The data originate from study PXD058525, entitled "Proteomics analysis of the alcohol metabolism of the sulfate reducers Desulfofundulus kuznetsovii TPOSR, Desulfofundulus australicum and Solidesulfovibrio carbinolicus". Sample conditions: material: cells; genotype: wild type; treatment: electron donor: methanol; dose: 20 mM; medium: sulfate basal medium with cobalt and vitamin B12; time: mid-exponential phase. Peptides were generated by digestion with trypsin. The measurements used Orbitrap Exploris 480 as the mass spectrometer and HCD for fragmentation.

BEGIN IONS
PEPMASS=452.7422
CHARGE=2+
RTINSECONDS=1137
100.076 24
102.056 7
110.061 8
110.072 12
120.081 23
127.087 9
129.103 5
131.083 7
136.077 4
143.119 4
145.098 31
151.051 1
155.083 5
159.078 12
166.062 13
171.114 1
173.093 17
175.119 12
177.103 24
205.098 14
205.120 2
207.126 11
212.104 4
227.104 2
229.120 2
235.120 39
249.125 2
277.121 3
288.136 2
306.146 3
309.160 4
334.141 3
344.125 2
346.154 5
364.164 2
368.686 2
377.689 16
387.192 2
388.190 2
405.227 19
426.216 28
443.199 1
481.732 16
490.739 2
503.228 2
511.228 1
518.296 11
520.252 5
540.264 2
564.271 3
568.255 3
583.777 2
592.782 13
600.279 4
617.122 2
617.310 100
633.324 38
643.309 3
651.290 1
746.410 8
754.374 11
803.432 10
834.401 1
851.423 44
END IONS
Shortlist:
  TGIDLTER 99%
Modified residues: none; Monoisotopic mass: 903.4662 Da; Mass error: +4.1 ppm; Bonds covered: 5 of 7; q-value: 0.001; Protein match: DUF1722 domain-containing protein (C3Y92_13615, A0A4P6HME1); Neutral mass: 903.470 Da
Peak annotations:
m/z 633.324: y5
m/z 175.119: y1
m/z 159.078: b2
m/z 518.296: y4
m/z 803.432: y7
m/z 746.410: y6
m/z 102.056: Imm-E
m/z 131.083: a2
m/z 388.190: y3-NH3
m/z 387.192: b4